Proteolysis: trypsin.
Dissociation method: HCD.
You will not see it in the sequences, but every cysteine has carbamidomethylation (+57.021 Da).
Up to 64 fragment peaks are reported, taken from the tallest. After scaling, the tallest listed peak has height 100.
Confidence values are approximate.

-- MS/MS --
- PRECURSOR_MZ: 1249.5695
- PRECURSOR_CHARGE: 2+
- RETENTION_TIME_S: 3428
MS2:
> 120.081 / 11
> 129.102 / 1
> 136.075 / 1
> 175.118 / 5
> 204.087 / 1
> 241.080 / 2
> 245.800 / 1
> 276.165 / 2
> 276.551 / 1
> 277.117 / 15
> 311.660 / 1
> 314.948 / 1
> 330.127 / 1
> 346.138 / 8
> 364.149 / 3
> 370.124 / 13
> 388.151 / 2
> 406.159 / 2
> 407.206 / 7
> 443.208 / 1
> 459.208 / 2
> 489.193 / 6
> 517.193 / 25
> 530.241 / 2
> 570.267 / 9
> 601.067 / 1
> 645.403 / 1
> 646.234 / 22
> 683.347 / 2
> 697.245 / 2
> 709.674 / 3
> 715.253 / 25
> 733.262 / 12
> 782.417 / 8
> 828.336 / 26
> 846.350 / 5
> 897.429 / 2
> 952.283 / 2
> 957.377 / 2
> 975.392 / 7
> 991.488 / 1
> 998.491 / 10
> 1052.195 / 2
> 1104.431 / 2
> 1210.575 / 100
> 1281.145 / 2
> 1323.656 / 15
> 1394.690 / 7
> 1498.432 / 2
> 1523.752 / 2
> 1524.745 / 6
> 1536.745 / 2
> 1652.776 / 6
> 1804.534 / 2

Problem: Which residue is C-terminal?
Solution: Arginine (R)

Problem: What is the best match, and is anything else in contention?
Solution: [Gln->pyro-Glu]-QEEFESIEEALPDTDVLYMTR
Confidence in the match: 0.99

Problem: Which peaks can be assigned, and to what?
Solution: 120.081 -> imm F; 136.075 -> imm Y; 175.118 -> y1; 241.080 -> b2; 276.165 -> y2; 277.117 -> internal EF; 330.127 -> internal EEA; 346.138 -> internal FES-H2O; 364.149 -> internal FES; 370.124 -> b3; 388.151 -> internal EEF-H2O; 406.159 -> internal EEF; 407.206 -> y3; 459.208 -> internal ESIE; 489.193 -> a4; 517.193 -> b4; 570.267 -> y4; 646.234 -> b5; 683.347 -> y5; 715.253 -> b6-H2O; 733.262 -> b6; 782.417 -> y6; 828.336 -> b7-H2O; 846.350 -> b7; 957.377 -> b8-H2O; 975.392 -> b8; 998.491 -> y8; 1104.431 -> b9; 1210.575 -> y10; 1323.656 -> y11; 1394.690 -> y12; 1523.752 -> y13; 1652.776 -> y14

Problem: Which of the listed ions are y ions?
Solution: y1, y2, y3, y4, y5, y6, y8, y10, y11, y12, y13 and y14.

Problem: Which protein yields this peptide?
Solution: Multifunctional protein CAD (CAD, P27708), residues 2126 to 2146.

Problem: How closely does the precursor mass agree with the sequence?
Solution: Since the calculated m/z is 1249.5676, the error works out to +1.5 ppm.

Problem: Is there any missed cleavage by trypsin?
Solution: None.